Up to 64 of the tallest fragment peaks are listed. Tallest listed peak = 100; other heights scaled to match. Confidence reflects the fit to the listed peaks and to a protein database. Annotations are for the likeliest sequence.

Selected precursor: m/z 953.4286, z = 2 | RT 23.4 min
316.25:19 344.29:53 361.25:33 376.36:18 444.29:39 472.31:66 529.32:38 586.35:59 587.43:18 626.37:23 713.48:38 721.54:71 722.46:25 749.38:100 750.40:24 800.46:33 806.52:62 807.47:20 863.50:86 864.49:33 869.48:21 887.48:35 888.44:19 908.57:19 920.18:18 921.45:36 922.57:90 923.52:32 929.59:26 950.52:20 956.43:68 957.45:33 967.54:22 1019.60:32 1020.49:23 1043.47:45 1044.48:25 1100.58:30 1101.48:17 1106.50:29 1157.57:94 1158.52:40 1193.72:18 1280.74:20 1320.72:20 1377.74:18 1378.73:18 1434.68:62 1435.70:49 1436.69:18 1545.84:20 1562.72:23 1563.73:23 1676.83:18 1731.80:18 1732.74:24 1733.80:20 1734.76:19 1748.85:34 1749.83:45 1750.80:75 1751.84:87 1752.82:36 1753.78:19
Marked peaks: y(4) 376.36; y(6) +SY 626.37; y(7) +S 713.48; y(8) +S 800.46; y(9) +S 887.48; y(10) +S(-h2o) 956.43; y(11) +S 1043.47; y(12) +G 1100.58; y(13) +G 1157.57; y(14) +Y 1320.72; y(15) +G 1377.74; y(16) +G 1434.68; y(17) +Q 1562.72; b(1) +(tmt)-N 344.29; b(2) +Q 472.31; b(3) +G 529.32; b(4) +G 586.35; b(5) +Y 749.38; b(6) +G 806.52; b(7) +G 863.50; b(8) +S 950.52; b(9) +S(-h2o) 1019.60; b(10) +S 1106.50; b(11) +S 1193.72; b(12) +S 1280.74; b(17) 1731.80; y(9)-18 869.48; a(1) 316.25; a(8) 922.57; a(2) or y(9)(2+) 444.29; b(4) iso1 587.43; b(5) iso1 750.40; b(6) iso1 807.47; b(7) iso1 864.49; y(9) iso1 888.44; y(10) iso1 957.45; b(9) iso1 1020.49; y(11) iso1 1044.48; y(12) iso1 1101.48; y(13) iso1 1158.52; y(15) iso1 1378.73; y(16) iso1 1435.70; y(17) iso1 1563.73
Matches:
1. (tmt)-NQGGYGGSS(-h2o)SSSSYGSGR, tentative
2. (tmt)-NQGGYGGSSS(-h2o)SSSYGSGR, doubtful

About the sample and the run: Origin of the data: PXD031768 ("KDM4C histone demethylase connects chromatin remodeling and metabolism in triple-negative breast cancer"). The biological source of the sample is Homo sapiens. Experimental condition: extract: KDM4C chromatin immunoprecipitation (RIME). Digestion protease: trypsin. Instrument: LTQ Orbitrap Velos; fragmentation: CID. Expect fragment mass errors of up to 0.5 m/z.